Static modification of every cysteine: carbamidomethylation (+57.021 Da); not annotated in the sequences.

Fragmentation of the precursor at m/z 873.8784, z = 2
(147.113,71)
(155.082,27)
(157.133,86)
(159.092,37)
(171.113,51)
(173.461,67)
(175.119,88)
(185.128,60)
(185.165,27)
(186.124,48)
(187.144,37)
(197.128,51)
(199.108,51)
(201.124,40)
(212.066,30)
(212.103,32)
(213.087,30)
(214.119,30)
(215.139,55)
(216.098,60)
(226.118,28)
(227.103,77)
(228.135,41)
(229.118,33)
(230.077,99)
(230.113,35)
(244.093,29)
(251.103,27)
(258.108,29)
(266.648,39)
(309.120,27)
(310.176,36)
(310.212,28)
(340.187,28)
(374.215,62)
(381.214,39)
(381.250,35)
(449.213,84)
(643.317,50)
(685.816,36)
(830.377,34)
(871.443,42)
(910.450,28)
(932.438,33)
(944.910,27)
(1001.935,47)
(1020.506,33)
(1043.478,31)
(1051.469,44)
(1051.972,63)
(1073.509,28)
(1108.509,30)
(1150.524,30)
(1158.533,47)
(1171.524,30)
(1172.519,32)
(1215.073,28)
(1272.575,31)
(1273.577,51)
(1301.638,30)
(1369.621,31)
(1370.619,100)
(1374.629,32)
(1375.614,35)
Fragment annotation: 147.113 [y1], 310.176 [y2], 381.214 [y3], 1043.478 [y8], 1172.519 [y9], 1273.577 [y10], 1370.619 [y11], 685.816 [y11(2+)], 230.077 [b2], 449.213 [y7-17(2+)], 212.066 [b2-18]
Best hit: DNFPTEEEQFEAYK (confident)
Monoisotopic mass: 1745.7421 Da
Mass error: +0.1 ppm
Share of listed intensity explained: 22%
Backbone bonds with an ion: 8 of 13
Observed mass: 1745.742 Da

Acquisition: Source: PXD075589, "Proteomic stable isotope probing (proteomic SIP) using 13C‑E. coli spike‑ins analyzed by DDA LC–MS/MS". The sample: organism: mouse gut microbiome with Escherichia coli spike-in; material: feces peptides spiked with E. coli peptides; treatment: 13C-labeled E. coli peptide spike-in; dose: 2 atom% 13C. The digesting enzyme was trypsin. The spectra come from Orbitrap Fusion, and fragmentation was by HCD.